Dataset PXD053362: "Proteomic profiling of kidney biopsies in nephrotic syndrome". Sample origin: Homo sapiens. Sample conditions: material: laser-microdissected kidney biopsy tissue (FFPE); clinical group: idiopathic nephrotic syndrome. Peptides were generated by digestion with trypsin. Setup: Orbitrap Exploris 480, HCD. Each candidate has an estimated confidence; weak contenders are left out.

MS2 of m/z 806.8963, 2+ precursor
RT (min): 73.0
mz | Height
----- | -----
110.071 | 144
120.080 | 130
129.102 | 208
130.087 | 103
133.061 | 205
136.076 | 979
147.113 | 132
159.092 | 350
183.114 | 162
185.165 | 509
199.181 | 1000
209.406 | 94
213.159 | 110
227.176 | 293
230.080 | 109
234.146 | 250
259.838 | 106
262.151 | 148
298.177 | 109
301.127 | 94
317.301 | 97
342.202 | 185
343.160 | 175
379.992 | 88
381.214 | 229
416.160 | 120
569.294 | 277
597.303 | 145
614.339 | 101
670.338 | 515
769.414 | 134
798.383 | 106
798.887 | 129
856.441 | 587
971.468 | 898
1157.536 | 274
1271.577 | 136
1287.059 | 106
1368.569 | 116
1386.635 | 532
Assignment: LLDNWDSVTSTFSK 99%
Mods: none
Chemical formula: C72H109N17O25
Monoisotopic mass: 1611.7781 Da
Error: -0.0 ppm
Observed mass: 1611.778 Da
Explained peaks: immonium F = 120.080 | y1-H2O = 129.102 | y1-NH3 = 130.087 | y1 = 147.113 | immonium W = 159.092 | a2 = 199.181 | b2 = 227.176 | y2 = 234.146 | b3 = 342.202 | internal LDN = 343.160 | y3 = 381.214 | internal DNW = 416.160 | y5 = 569.294 | y6 = 670.338 | y7 = 769.414 | prec-NH3^2 = 798.383 | prec-NH3^2 isotope = 798.887 | y8 = 856.441 | y9 = 971.468 | y10 = 1157.536 | y11 = 1271.577 | y12 = 1386.635